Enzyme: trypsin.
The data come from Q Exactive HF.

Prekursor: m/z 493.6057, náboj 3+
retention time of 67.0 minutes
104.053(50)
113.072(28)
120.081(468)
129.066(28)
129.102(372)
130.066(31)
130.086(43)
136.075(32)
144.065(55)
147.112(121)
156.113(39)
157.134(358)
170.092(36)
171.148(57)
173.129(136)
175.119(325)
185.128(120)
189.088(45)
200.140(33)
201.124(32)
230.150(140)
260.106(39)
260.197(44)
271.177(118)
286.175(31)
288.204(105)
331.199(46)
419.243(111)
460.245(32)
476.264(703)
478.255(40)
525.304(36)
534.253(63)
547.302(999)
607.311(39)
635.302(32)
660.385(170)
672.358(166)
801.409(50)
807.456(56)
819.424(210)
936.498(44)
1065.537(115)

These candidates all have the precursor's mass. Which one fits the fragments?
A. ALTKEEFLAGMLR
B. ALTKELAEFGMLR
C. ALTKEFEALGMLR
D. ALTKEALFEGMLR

The peptide is ALTKEEFLAGMLR (A).

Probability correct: 99%
Explained peaks:
m/z 104.053: immonium M
m/z 120.081: immonium F
m/z 129.066: internal AG
m/z 157.134: a2
m/z 175.119: y1
m/z 185.128: b2
m/z 230.150: internal TK
m/z 260.106: internal AGM
m/z 271.177: y2-NH3
m/z 286.175: b3
m/z 288.204: y2
m/z 419.243: y3
m/z 476.264: y4
m/z 525.304: b5-H2O
m/z 534.253: internal KEEF
m/z 547.302: y5
m/z 660.385: y6
m/z 672.358: b6
m/z 801.409: b7-H2O
m/z 807.456: y7
m/z 819.424: b7
m/z 936.498: y8
m/z 1065.537: y9